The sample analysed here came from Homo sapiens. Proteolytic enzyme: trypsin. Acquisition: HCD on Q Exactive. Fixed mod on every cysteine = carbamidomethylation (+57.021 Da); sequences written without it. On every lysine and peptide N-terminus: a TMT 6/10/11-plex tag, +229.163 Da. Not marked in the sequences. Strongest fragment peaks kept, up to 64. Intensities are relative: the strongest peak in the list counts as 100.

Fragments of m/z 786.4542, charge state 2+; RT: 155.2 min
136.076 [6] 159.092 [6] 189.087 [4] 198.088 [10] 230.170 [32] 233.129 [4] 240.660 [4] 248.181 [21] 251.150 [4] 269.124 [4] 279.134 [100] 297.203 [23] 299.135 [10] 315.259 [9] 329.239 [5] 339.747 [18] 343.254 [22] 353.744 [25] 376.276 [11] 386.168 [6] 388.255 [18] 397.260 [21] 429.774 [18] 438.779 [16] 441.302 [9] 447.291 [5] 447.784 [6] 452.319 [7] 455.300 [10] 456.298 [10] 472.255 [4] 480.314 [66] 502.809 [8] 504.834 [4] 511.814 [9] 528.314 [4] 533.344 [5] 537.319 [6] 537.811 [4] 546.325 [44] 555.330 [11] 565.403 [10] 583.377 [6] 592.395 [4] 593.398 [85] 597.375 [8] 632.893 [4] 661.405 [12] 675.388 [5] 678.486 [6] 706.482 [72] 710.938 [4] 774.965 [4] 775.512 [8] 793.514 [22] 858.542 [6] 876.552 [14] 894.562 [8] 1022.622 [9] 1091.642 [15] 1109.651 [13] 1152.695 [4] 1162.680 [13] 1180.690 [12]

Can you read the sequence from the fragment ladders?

Precursor (2+) at m/z 786.4542: neutral mass 1570.894 Da.

b ladder, starting at 1.007 for a proton, read from the N-terminus:
b1 343.254: +342.247 = L/I with the terminal +229.16
b2 480.314: +137.060 = H
b3 593.398: +113.084 = L/I
b4 706.482: +113.084 = L/I
b5 793.514: +87.032 = S
b6 894.562: +101.048 = T
b7 1022.622: +128.060 = Q
b8 1109.651: +87.029 = S
b9 1180.690: +71.039 = A
The last b ion falls 373.20 short of MH+ minus water, which corresponds to an unread stretch

Together the steps give LHLLSTQSA[373.20], with each open stretch written as its mass. L is written for L/I.

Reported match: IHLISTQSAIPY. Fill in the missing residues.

- IPY: calculated 373.200, observed 373.20
Total: 1570.892 Da calculated, 1570.894 Da from the precursor.

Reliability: 0.99
What each peak is:
imm(Y)	136.076
ST internal	189.087
intact tag	230.170
HL internal	251.150
y2	279.134
a1	315.259
b1	343.254
b6-H2O^2	438.779
b6^2	447.784
a2	452.319
b2	480.314
b7-H2O^2	502.809
b7^2	511.814
b8-H2O^2	546.325
b8^2	555.330
a3	565.403
b3	593.398
a4	678.486
b4	706.482
b5	793.514
b6-H2O	876.552
b6	894.562
b7	1022.622
b8-H2O	1091.642
b8	1109.651
a9	1152.695
b9-H2O	1162.680
b9	1180.690